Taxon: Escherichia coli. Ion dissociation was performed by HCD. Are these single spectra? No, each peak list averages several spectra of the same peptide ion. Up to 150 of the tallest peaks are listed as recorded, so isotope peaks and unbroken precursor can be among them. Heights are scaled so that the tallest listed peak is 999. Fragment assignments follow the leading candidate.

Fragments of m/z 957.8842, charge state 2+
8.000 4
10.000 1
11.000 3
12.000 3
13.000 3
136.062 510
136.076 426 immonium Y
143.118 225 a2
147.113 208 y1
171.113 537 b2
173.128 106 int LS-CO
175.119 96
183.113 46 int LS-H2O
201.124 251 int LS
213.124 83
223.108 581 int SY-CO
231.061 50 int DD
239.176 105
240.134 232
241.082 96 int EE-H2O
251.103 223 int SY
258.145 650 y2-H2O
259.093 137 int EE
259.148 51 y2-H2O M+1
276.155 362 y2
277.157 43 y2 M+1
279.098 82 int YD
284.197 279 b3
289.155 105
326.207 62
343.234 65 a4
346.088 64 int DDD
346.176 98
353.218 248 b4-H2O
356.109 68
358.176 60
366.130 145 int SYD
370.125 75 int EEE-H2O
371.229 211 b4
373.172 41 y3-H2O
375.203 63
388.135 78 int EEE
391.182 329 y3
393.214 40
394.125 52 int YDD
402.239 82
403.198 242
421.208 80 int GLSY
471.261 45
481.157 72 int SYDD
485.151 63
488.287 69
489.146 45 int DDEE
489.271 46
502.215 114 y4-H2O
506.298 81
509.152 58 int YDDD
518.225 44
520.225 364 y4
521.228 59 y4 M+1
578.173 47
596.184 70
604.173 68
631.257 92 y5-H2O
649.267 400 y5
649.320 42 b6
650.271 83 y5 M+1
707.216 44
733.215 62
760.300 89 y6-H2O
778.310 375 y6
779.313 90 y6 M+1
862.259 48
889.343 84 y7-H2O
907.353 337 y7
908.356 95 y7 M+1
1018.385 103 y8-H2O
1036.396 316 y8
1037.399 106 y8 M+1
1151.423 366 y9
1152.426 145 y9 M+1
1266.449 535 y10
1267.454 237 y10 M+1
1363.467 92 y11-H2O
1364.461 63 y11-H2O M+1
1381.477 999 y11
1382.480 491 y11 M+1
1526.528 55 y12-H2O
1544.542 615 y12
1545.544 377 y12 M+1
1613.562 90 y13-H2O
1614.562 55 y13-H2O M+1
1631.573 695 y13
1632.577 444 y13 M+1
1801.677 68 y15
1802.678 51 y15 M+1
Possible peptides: {"LGLSYDDDEEEEEDEK": "99%"}
Share of listed intensity explained: 85%
Protein's organism: Escherichia coli
Order taken from the database: none